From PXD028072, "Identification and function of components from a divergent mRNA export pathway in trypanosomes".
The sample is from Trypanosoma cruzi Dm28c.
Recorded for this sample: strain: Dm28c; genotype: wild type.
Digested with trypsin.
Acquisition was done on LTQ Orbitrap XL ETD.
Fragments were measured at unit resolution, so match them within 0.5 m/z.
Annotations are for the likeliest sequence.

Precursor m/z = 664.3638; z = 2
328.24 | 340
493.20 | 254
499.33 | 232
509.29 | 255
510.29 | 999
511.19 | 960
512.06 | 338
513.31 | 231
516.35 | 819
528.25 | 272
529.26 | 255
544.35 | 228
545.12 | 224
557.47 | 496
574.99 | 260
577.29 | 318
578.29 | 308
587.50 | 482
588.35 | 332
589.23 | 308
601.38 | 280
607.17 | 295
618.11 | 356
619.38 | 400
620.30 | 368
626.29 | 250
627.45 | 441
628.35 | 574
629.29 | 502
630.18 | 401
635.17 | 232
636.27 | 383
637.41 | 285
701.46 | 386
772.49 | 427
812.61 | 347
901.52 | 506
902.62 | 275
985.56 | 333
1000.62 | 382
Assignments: 516.35 -> y5, 587.50 -> y6 +A, 701.46 -> y7 +N, 772.49 -> y8 +A, 901.52 -> y9 +E, 1000.62 -> y10 +V, 557.47 -> y11++ +I, 328.24 -> b3 +TLI, 627.45 -> b6 +VEA, 812.61 -> b8 +NA, 499.33 -> y5-NH3, 902.62 -> y9 13C
Interpretation: TLIVEANAPSNAK, probability 0.99
Modified residues: none; Molecular formula: C57H98N16O20; Precursor error: -1.0 ppm; Explained intensity: 33%; Source protein: FACT complex subunit (TCDM_02949, V5DLC1); Species: Trypanosoma cruzi; Precursor neutral mass: 1326.713 Da; Residues whose order the peaks leave open: T1-L2, P9-K13